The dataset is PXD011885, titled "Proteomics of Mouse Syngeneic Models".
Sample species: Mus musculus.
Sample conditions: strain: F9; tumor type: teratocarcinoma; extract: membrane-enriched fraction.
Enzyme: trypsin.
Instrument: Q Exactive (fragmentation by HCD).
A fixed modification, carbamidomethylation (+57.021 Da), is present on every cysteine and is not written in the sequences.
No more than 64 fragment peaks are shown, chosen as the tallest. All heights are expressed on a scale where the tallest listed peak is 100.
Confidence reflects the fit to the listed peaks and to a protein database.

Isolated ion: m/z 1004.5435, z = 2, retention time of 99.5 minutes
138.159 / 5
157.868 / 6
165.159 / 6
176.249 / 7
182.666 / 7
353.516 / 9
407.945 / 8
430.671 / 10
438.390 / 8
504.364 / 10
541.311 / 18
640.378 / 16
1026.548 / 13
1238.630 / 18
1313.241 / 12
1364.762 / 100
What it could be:
  LDSSQLPLQTGLDVPATPR, 0.60
  another sequence or form, 0.40
Fragment annotation: 541.311 (y5), 640.378 (y6), 1026.548 (y10), 1364.762 (y13)